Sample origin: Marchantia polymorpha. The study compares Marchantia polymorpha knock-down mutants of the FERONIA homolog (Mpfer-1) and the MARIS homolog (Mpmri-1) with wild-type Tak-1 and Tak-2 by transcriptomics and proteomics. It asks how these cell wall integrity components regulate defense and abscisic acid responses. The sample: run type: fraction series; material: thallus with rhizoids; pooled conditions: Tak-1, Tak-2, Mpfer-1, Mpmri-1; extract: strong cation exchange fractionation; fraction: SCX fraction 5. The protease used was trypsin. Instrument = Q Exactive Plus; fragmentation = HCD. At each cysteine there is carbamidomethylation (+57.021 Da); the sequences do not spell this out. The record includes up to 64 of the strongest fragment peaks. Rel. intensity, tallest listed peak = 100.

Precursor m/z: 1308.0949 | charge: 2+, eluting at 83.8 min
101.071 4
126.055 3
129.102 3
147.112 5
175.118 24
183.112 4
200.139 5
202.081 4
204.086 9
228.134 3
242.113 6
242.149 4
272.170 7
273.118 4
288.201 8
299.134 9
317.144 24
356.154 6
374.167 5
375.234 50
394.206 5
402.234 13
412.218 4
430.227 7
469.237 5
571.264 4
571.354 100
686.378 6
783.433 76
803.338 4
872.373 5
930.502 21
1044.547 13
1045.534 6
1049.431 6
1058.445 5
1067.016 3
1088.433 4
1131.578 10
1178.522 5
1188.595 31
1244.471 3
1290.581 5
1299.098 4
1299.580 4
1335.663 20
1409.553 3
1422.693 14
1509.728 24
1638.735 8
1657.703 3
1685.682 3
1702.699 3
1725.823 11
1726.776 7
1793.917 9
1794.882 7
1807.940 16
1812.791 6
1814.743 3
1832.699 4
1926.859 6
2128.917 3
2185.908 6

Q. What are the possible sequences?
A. {"STAGIGSDNSSESSFGSNFPDPVSLR": 0.99}

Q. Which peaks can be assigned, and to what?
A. y1 (175.118), internal NS (202.081), internal GIG (228.134), b3-H2O (242.113), internal AGI (242.149), y2 (288.201), b4-H2O (299.134), b4 (317.144), y3 (375.234), a5 (402.234), b5-H2O (412.218), b5 (430.227), b6-H2O (469.237), y5 (571.354), y6 (686.378), y7 (783.433), b10-H2O (872.373), y8 (930.502), y9 (1044.547), b12-H2O (1088.433), y10 (1131.578), y23^2 (1178.522), y11 (1188.595), parent-H2O^2 (1299.098), parent-NH3^2 (1299.580), y12 (1335.663), y13 (1422.693), y14 (1509.728), b18 (1685.682), b19-H2O (1814.743), y18 (1926.859), y20 (2128.917)

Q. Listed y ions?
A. y1, y2, y3, y5, y6, y7, y8, y9, y10, y11, y12, y13, y14, y18, y20 and y23.

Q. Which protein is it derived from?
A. alpha-amylase (AXG93_868s1480, A0A176VK92), residues 91 to 116 (other genes whose proteins hold it: 1).

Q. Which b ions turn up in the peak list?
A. b4, b5 and b18.